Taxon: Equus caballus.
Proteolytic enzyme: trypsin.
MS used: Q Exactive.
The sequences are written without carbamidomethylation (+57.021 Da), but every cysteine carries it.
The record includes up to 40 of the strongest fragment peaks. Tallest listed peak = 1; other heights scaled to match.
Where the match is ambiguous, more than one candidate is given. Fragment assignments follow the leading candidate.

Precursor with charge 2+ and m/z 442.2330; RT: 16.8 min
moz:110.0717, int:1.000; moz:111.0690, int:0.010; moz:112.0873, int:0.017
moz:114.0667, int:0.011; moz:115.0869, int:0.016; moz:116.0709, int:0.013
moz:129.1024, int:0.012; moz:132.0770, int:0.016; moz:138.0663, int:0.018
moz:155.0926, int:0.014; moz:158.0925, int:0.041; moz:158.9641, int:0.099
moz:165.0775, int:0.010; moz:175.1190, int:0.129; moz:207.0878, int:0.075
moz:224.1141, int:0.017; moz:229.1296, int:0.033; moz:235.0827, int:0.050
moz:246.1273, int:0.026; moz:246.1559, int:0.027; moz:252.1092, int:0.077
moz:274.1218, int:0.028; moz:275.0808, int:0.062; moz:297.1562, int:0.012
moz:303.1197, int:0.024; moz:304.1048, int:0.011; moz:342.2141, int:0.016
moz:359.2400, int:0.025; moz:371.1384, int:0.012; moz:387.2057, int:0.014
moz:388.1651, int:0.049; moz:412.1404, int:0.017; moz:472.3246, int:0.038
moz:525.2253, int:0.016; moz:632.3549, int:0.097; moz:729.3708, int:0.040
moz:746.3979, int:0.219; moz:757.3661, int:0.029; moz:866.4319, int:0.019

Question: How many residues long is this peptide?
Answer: Length: 7 residues.

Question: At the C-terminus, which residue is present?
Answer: Residue: arginine (R).

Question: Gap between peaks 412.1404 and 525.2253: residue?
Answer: Spacing 113.0849 -> leucine or isoleucine (L/I), residue mass 113.0841.

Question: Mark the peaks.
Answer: 110.0717 [imm(H)]; 746.3979 [y(6)]; 175.1190 [y(1)]; 632.3549 [y(5)]; 252.1092 [b(2)]; 275.0808 [internal NC]; 235.0827 [b(2)-NH3]; 388.1651 [internal NCL]; 158.0925 [y(1)-NH3]; 729.3708 [y(6)-NH3]; 472.3246 [y(4)]; 229.1296 [y(2)-NH3]; 274.1218 [internal CL]; 246.1559 [y(2)]; 246.1273 [internal CL-CO]; 359.2400 [y(3)]; 224.1141 [a(2)]; 112.0873 [imm(R-NH3)]; 412.1404 [b(3)]; 342.2141 [y(3)-NH3]; 525.2253 [b(4)]; 387.2057 [internal CLL]

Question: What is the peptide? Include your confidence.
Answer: HNCLLAR (confident)

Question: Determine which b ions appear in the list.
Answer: b2, b3 and b4.

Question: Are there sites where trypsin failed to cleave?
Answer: None were missed.